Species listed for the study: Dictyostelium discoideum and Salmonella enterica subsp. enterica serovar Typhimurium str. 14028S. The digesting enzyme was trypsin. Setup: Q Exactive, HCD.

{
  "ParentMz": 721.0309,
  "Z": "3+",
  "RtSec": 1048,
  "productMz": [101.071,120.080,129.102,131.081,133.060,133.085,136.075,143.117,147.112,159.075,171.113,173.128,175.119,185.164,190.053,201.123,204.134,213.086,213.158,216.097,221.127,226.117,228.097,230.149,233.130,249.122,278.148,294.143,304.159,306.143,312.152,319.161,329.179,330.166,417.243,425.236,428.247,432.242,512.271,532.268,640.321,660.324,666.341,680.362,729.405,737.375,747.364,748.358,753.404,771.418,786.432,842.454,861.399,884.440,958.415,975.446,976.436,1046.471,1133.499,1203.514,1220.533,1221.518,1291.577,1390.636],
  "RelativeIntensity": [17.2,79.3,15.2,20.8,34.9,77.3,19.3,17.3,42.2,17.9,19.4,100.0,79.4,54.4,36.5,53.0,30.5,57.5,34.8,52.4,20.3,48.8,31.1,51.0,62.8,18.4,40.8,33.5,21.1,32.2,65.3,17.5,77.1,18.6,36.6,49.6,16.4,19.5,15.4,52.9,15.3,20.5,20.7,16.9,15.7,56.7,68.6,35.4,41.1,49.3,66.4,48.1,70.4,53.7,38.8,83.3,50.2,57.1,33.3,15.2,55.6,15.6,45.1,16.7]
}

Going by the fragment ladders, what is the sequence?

With a charge of 3+, the precursor at m/z 721.0309 amounts to 2160.071 Da as a neutral molecule.

y series (read from the C-terminus; start 19.018, water plus a proton):
y1 175.119: +156.101 = R
y2 304.159: +129.040 = E
y3 417.243: +113.084 = L/I
y4 532.268: +115.025 = D
y5 660.324: +128.056 = Q
y6 747.364: +87.040 = S
y7 861.399: +114.035 = N
y8 975.446: +114.047 = N
y9 1046.471: +71.025 = A
y10 1133.499: +87.028 = S
y11 1220.533: +87.034 = S
y12 1291.577: +71.044 = A
y13 1390.636: +99.059 = V
Interval from the last y ion to the full peptide (MH+): 770.44 = residues not identified by this step

The b series goes from the N-terminus, and its starting value is a proton (1.007):
b? 330.166: +329.159 = residues not identified by this step
b? 771.418: +441.252 = residues not identified by this step

Together the steps give <329.159><441.252>VASSANNSQDLER, with each open stretch written as its mass. L is written for L/I.

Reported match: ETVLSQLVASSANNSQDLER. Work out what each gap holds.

329.159 Da is ETV, whose residues add up to 329.159.
441.252 Da is LSQL, whose residues add up to 441.259.
The peptide's calculated mass is 2160.066 Da.

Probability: 99%
Peak identities:
mz,ion
101.071,Q immonium
175.119,y1
213.086,b2-H2O
304.159,y2
312.152,b3-H2O
329.179,internal LSQ
330.166,b3
417.243,y3
425.236,b4-H2O
428.247,internal VLSQ
512.271,b5-H2O
532.268,y4
640.321,b6-H2O
660.324,y5
747.364,y6
753.404,b7-H2O
771.418,b7
861.399,y7
958.415,y8-NH3
975.446,y8
1046.471,y9
1133.499,y10
1203.514,y11-NH3
1220.533,y11
1291.577,y12
1390.636,y13